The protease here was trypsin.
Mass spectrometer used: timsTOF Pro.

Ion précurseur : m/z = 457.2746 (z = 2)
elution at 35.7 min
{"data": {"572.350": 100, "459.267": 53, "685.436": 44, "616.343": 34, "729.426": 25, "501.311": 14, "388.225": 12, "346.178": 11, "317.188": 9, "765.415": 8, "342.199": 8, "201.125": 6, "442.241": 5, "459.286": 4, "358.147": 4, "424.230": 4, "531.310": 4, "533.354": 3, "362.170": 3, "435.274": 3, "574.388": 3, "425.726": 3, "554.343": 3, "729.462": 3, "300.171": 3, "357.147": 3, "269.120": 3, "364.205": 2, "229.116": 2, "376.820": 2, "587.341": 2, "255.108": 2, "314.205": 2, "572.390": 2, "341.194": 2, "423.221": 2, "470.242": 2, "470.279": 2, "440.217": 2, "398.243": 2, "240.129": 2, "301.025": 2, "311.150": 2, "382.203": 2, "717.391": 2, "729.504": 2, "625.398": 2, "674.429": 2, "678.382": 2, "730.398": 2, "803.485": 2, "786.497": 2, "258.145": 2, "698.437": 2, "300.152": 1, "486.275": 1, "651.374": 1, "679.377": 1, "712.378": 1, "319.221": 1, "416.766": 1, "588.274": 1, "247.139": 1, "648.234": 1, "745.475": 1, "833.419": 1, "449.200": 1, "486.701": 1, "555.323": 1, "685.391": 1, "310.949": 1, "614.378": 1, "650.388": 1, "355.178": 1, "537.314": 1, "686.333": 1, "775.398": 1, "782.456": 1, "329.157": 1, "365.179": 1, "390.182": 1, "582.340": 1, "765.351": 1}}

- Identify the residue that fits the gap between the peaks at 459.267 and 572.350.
  Here the gap is 113.083, a match for leucine or isoleucine (L/I) with its residue mass of 113.084.

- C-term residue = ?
  That is arginine (R).

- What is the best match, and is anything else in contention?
  DLIILNGR (confidence 90%)

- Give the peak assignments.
  m/z 572.350: y5
m/z 459.267: y4
m/z 685.436: y6
m/z 346.178: y3
m/z 342.199: b3
m/z 201.125: a2
m/z 442.241: y4-NH3
m/z 229.116: b2
m/z 314.205: a3
m/z 555.323: y5-NH3
m/z 329.157: y3-NH3